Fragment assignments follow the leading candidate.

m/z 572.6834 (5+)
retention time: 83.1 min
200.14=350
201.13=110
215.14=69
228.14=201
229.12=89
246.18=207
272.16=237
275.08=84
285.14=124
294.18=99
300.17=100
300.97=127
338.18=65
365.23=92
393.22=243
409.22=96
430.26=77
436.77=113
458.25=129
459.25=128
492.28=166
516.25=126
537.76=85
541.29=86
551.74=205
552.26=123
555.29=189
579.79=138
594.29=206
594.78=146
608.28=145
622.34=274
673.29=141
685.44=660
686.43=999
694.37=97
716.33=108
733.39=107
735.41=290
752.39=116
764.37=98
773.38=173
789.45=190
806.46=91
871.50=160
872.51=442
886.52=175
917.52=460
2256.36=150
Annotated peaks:
y2+	246.18
b9++	551.74
y13++	773.38
b10++	608.28
b5+	673.29
y10++	579.79
b2+	285.14
y13-H2O++	764.37
y7++	409.22
Call: HFEQMKDDAIVC(cam)NIGHFDVEIDVK (0.90)
Molecular formula: C125H191N33O40S2; Error: +15.3 ppm; Bonds covered: 8 of 23; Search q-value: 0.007; Source protein: Adenosylhomocysteinase (AHCY, P23526); Protein positions: 286-309; Organism: Homo sapiens; Residues the ladder does not order: H1-F2, E3-M5, K6-A9, C12-I14, G15-F17, D18-D22, V23-K24

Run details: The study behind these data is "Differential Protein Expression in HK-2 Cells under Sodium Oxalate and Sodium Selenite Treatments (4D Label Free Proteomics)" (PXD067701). Taxon: Homo sapiens. Digest: trypsin. Run on Q Exactive, fragmented with HCD.